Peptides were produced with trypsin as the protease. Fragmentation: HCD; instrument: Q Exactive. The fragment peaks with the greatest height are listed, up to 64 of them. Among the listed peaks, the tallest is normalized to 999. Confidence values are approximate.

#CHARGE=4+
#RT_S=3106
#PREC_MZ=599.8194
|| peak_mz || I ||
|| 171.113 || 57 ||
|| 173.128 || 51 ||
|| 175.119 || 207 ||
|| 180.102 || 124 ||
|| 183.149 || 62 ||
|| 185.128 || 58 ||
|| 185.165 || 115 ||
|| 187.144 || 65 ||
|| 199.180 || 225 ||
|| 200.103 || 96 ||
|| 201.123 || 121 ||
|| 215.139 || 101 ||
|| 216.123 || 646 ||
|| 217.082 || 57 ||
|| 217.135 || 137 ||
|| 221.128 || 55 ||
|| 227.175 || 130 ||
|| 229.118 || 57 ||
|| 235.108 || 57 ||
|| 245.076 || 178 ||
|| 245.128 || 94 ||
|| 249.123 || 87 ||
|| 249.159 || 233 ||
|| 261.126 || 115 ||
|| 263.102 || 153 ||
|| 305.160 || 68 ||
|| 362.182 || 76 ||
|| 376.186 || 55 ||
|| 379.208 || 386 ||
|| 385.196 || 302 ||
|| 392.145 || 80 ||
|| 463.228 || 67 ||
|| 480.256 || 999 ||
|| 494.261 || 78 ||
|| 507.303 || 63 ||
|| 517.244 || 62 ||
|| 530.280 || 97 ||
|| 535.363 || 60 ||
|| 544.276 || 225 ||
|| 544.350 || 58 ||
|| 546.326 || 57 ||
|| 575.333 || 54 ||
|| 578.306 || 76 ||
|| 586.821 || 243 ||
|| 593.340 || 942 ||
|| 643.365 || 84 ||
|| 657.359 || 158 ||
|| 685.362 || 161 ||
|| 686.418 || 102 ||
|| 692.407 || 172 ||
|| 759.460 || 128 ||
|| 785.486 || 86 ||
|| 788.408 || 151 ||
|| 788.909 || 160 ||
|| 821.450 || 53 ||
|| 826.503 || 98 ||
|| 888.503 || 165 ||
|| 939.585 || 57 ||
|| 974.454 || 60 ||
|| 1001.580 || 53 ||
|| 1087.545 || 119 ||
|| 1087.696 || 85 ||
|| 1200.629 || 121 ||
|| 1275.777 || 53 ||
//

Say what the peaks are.
y1+ = 175.119 | internal-AL = 185.128 | internal-IT-CO = 187.144 | internal-LL-CO = 199.180 | internal-EV-CO = 201.123 | internal-IT = 215.139 | internal-DE-CO = 217.082 | internal-LL = 227.175 | internal-EV = 229.118 | internal-FD-CO = 235.108 | internal-DE = 245.076 | internal-FD = 263.102 | y2-NH3+ = 305.160 | y3-NH3+ = 362.182 | internal-IFD = 376.186 | y3+ = 379.208 | internal-FDE = 392.145 | y4-NH3+ = 463.228 | y4+ = 480.256 | b4+ = 517.244 | b9++ = 544.276 | y5-H2O+ = 575.333 | y5+ = 593.340 | b11++ = 657.359 | y6+ = 692.407 | b13++ = 788.408 | b13++ iso1 = 788.909 | y7+ = 821.450 | b8+ = 974.454 | b9+ = 1087.545 | b10+ = 1200.629

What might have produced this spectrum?
KLC[Carbamidomethyl]DKEEALLIFDEVITGFR (firm)

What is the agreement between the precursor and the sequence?
Referenced to the computed m/z of 599.8187, the error is +1.2 ppm.

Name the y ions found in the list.
y1, y3, y4, y5, y6 and y7.